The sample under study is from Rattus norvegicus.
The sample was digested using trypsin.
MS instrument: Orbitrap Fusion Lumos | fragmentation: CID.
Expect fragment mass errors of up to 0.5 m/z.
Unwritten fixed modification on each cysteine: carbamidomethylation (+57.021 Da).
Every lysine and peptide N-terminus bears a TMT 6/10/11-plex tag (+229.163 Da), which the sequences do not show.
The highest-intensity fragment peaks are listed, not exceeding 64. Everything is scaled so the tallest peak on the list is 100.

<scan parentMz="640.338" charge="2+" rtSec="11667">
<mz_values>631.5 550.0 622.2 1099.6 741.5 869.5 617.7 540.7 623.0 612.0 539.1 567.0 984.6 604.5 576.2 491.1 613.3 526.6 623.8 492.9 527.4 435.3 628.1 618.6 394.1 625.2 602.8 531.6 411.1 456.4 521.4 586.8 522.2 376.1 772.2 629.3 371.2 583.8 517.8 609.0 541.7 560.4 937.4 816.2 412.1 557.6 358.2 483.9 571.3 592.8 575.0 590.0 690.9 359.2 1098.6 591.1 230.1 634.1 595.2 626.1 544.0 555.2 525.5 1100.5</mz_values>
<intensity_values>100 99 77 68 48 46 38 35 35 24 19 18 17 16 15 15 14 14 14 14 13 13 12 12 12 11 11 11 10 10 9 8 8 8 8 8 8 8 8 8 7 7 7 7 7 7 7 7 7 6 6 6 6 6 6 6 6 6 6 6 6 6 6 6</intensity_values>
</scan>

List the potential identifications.
LLDGIQDNY (0.99)

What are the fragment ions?
394.1 y3-17
411.1 y3
456.4 b2
539.1 y4
571.3 b3
631.5 p-18^2
741.5 b5
869.5 b6
937.4 y8
984.6 b7
1098.6 b8

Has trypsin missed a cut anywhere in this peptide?
Missed sites: 0.

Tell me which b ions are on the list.
b2, b3, b5, b6, b7 and b8.